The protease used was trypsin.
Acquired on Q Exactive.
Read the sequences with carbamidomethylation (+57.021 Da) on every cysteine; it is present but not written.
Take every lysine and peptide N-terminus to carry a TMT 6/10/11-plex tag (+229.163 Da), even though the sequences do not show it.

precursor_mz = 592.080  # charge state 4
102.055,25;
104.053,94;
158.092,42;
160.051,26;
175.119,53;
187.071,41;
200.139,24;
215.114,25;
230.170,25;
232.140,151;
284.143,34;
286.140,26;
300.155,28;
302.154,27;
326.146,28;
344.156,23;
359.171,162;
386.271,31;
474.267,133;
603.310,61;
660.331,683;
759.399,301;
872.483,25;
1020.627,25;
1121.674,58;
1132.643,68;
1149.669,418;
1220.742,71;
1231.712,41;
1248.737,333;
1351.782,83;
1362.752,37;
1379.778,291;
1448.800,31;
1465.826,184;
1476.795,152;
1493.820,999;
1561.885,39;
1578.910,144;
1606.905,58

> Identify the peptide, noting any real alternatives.
RPRPNVAEVMNIVGEIEGR (99%)

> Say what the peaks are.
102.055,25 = imm. E;
104.053,94 = imm. M;
158.092,42 = y1-NH3;
160.051,26 = ?;
175.119,53 = y1;
187.071,41 = int GE;
200.139,24 = ?;
215.114,25 = y2-NH3;
230.170,25 = tag ion;
232.140,151 = y2;
284.143,34 = ?;
286.140,26 = int VGE;
300.155,28 = int VAE;
302.154,27 = ?;
326.146,28 = ?;
344.156,23 = y3-NH3;
359.171,162 = ?;
386.271,31 = b1;
474.267,133 = y4;
603.310,61 = y5;
660.331,683 = y6;
759.399,301 = y7;
872.483,25 = y8;
1020.627,25 = b7;
1121.674,58 = a8;
1132.643,68 = b8-NH3;
1149.669,418 = b8;
1220.742,71 = a9;
1231.712,41 = b9-NH3;
1248.737,333 = b9;
1351.782,83 = a10;
1362.752,37 = b10-NH3;
1379.778,291 = b10;
1448.800,31 = ?;
1465.826,184 = a11;
1476.795,152 = b11-NH3;
1493.820,999 = b11;
1561.885,39 = ?;
1578.910,144 = a12;
1606.905,58 = b12

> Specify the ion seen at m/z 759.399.
m/z 759.399 is y7: the last 7 residues (VGEIEGR), charge 1+.

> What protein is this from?
Ribose-phosphate pyrophosphokinase (prs, P65236), residues 204 to 222.